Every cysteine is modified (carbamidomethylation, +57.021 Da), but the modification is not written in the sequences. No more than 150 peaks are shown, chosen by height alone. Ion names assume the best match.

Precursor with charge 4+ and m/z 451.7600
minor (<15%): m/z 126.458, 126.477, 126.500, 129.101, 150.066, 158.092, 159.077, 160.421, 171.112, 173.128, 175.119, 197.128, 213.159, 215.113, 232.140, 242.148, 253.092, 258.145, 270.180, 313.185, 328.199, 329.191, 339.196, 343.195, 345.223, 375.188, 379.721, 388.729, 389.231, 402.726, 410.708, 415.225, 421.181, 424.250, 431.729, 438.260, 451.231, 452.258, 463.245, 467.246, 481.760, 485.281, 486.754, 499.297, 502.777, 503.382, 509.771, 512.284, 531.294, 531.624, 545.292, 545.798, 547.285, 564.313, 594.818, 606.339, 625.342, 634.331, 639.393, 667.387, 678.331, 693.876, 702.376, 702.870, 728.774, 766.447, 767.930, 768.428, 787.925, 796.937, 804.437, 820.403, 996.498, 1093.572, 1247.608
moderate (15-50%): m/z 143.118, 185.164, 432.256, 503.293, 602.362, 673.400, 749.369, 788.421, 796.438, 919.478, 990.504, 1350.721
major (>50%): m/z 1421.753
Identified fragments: 175.119 y1 +R | 232.140 y2 +G | 345.223 y3 +I | 432.256 y4 +S | 503.293 y5 +A | 602.362 y6 +V | 673.400 y7 +A | 788.421 y8 +D | 463.245 y9++ +H | 1093.572 y11 +PA | 547.285 y11++ | 625.342 y12++ +R | 1350.721 y13 +T | 1421.753 y14 +A | 767.930 y15++ +I | 512.284 y15+++ | 796.438 y16++ +G | 531.294 y16+++ | 564.313 y17+++ +V | 213.159 b2 +IV | 270.180 b3 +G | 158.092 y1-NH3 | 215.113 y2-NH3 | 328.199 y3-NH3 | 415.225 y4-NH3 | 485.281 y5-H2O | 702.376 y14-H2O++ | 702.870 y14-NH3++ | 787.925 y16-NH3++ | 185.164 a2 | 143.118 int(GI-CO) | 159.077 int(AS) | 171.112 int(GI) | 242.148 int(GIA) | 253.092 int(HD) | 258.145 int(VAS) | 329.191 int(ATR) | 343.195 int(GIAT) | 421.181 int(PAHD) | 531.624 y16+++ isotope | 768.428 y15++ isotope | 796.937 y16++ isotope
Potential peptides: {"IVGIATRPAHDAVASIGR": "99%"}
Molecular formula: C78H134N26O23
Monoisotopic mass: 1803.0115 Da
Precursor mass error: -0.3 ppm
Explained intensity: 72%
Cleavages seen: 16 of 17
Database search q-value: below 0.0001

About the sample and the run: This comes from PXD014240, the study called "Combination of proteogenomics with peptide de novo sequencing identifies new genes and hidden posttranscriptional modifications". The material is from Sordaria macrospora. The protease here was trypsin.